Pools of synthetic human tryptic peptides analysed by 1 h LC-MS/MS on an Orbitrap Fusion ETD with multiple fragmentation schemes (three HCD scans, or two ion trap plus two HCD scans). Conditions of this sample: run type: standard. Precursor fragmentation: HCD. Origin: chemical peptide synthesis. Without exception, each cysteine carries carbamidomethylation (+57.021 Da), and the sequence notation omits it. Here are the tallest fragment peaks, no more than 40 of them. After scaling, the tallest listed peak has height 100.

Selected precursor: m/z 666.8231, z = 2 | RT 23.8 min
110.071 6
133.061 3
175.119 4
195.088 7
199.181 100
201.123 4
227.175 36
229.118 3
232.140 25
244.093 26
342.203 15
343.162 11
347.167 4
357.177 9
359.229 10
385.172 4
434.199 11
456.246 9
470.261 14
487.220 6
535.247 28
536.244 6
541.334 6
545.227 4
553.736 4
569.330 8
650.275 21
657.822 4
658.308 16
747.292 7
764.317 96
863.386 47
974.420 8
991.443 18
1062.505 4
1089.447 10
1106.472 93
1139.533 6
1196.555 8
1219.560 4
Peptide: LIDQVNDTSDGR (confidence 99%)
PTMs: none; Formula: C53H89N17O23; Error: -0.1 ppm; Neutral mass: 1331.632 Da
Fragment ions: 175.119: y1, 199.181: a2, 201.123: ID-CO internal, 227.175: b2, 229.118: ID internal, 232.140: y2, 244.093: DQ internal, 342.203: b3, 343.162: DQV internal, 347.167: y3, 357.177: IDQ internal, 434.199: y4, 456.246: IDQV internal, 470.261: b4, 487.220: y9-H2O^2, 535.247: y5, 541.334: a5, 545.227: y10-NH3^2, 553.736: y10^2, 569.330: b5, 650.275: y6, 657.822: precursor-H2O^2, 658.308: precursor-NH3^2, 747.292: y7-NH3, 764.317: y7, 863.386: y8, 974.420: y9-NH3, 991.443: y9, 1089.447: y10-NH3, 1106.472: y10, 1219.560: y11